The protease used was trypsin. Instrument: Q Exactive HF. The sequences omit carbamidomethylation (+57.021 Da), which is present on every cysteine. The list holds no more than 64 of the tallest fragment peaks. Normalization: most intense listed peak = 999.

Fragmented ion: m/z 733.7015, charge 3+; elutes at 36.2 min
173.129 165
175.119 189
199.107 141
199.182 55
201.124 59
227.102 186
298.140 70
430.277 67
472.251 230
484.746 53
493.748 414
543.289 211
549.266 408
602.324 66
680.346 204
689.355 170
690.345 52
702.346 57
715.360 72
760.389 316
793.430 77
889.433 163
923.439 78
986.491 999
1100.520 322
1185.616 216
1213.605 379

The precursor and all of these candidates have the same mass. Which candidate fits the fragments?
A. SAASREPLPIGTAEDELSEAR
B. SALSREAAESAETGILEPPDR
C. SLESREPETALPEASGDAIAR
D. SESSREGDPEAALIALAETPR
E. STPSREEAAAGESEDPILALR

Select C (SLESREPETALPEASGDAIAR). For the b and y ions, the match counts are 1 for A, 2 for B, 12 for C, 1 for D and 1 for E.

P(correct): 0.99
Peaks accounted for: 173.129 is a2, 175.119 is y1, 199.107 is internal EP-CO, 201.124 is b2, 227.102 is internal EP, 298.140 is internal PEA, 430.277 is y4, 484.746 is y10-H2O(2+), 493.748 is y10(2+), 602.324 is y6, 689.355 is y7, 702.346 is b6, 760.389 is y8, 889.433 is y9, 986.491 is y10, 1100.520 is b10, 1185.616 is a11, 1213.605 is b11